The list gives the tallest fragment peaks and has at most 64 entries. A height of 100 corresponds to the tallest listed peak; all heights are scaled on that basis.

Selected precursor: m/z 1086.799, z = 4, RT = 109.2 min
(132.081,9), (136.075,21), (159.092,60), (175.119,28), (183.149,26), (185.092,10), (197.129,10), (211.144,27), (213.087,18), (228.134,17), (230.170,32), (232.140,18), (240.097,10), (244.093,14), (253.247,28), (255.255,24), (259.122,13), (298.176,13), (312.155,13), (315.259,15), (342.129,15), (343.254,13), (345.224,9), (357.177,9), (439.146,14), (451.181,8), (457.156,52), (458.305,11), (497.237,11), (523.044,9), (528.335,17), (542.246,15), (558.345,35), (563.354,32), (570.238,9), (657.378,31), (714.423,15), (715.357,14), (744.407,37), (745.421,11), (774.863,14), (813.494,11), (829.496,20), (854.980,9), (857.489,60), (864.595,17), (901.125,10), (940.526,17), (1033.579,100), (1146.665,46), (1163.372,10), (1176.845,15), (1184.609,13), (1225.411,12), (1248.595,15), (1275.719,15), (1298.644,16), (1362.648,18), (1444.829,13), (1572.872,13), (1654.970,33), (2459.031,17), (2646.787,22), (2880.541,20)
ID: (tmt)-IGQESLM(ox)EDNWPDEDIENELSPIAVQLGYVQQLLGR [90%]
Molecular formula: C187[13C]4H300N47[15N]O65S; Intensity explained: 66%; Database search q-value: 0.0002; Protein: Signal recognition particle subunit SRP72 (KIW84_072006, A0A9D4VM97); Position in protein: 208-243; Order taken from the database: G2-Q3, M7-D9, W11-S21, P22-I23, A24-Q26, G28-Y29
Matched peaks: 136.08 = immonium Y, 159.09 = immonium W, 175.12 = y1, 183.15 = int PI-CO, 185.09 = int SP, 211.14 = int PI, 213.09 = int PD, 228.13 = int VQ, 230.17 = cleaved tag, 232.14 = y2, 244.09 = int EN, 298.18 = int LSP, 315.26 = a1, 342.13 = int PDE, 343.25 = b1, 345.22 = y3, 357.18 = int IEN, 457.16 = int PDED, 458.31 = y4, 528.34 = b3, 570.24 = int PDEDI, 657.38 = b4, 714.42 = y6, 744.41 = b5, 813.49 = y7, 829.50 = a6, 857.49 = b6, 940.53 = b7-CH4SO, 1033.58 = y9, 1146.67 = y10, 1248.60 = b9, 1298.64 = b10-CH4SO, 1362.65 = b10, 1444.83 = y13, 1654.97 = y15

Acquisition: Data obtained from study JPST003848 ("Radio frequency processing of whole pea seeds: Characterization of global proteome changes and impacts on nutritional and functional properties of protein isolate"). Organism(s): Lathyrus oleraceus subsp. oleraceus. Sample conditions: material: seed protein isolate. Digestion enzyme: trypsin. Source instrument: Q Exactive.